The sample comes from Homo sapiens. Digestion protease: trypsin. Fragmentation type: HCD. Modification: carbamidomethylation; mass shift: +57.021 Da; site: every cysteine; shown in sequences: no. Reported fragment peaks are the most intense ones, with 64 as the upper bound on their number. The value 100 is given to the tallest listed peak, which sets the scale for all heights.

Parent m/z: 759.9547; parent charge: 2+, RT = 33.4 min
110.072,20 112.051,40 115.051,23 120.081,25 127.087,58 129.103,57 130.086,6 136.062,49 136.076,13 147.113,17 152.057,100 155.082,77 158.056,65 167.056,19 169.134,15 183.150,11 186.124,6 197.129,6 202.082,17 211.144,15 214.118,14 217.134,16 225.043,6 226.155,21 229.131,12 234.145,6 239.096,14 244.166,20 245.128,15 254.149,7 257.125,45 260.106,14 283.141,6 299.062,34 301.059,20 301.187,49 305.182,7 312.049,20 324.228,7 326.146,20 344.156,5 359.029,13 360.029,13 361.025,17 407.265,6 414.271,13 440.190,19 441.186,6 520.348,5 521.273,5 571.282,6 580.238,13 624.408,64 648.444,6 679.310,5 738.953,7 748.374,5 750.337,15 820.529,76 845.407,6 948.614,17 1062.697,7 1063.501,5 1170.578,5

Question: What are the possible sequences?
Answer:
1. (carb)-NVSNLKPVPLIGPK (prob. 0.99)

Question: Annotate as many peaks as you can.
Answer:
* 129.103 = y1-H2O
* 130.086 = y1-NH3
* 147.113 = y1
* 158.056 = b1
* 226.155 = y2-H2O
* 229.131 = a2
* 244.166 = y2
* 257.125 = b2
* 301.187 = y3
* 324.228 = int(PLI)
* 326.146 = b3-H2O
* 344.156 = b3
* 407.265 = int(PVPL)
* 414.271 = y4
* 440.190 = b4-H2O
* 520.348 = int(PVPLI)
* 571.282 = b5
* 624.408 = y6
* 820.529 = y8

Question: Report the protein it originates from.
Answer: Saccharopine dehydrogenase-like oxidoreductase (SCCPDH, Q8NBX0), residues 215 to 228.

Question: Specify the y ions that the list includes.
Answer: y1, y2, y3, y4, y6 and y8.